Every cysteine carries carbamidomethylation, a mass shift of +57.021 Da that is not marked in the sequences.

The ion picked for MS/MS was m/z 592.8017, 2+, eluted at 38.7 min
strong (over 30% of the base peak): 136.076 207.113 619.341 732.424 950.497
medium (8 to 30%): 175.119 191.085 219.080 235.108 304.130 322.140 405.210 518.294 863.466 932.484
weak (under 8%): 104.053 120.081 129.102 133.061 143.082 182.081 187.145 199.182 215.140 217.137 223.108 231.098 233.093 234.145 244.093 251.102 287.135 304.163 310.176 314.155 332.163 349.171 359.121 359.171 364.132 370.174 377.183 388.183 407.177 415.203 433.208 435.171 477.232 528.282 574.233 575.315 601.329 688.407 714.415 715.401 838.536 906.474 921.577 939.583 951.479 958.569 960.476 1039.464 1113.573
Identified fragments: y1+ +R at 175.119, y2+ +E at 304.163, y3+ +T at 405.210, y4+ +I at 518.294, y5+ +T at 619.341, y5++ at 310.176, y6+ +L at 732.424, y7+ +M at 863.466, y8+ +S at 950.497, b2+ +AY at 235.108, b3+ +S at 322.140, y2-NH3+ at 287.135, y3-NH3+ at 388.183, y5-H2O+ at 601.329, y6-H2O+ at 714.415, y6-NH3+ at 715.401, y8-H2O+ at 932.484, b3-H2O+ at 304.130, b4-H2O+ at 435.171, a2+ at 207.113, LT-CO internal at 187.145, SM-CO internal at 191.085, LT internal at 215.140, SM internal at 219.080, YS-CO internal at 223.108, TE internal at 231.098, YS-H2O internal at 233.093, YS internal at 251.102, SML-H2O internal at 314.155, SML internal at 332.163, imm M at 104.053, imm Y at 136.076
Best hit: AYSMLTITER
Certainty: 0.99
Also possible: n/a
Mods: none
Formula: C51H85N13O17S
Calculated monoisotopic mass: 1183.5907 Da
Explained intensity: 88%
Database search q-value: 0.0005

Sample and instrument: The enzyme used for digestion was trypsin. Spectra were acquired on LTQ Orbitrap Elite.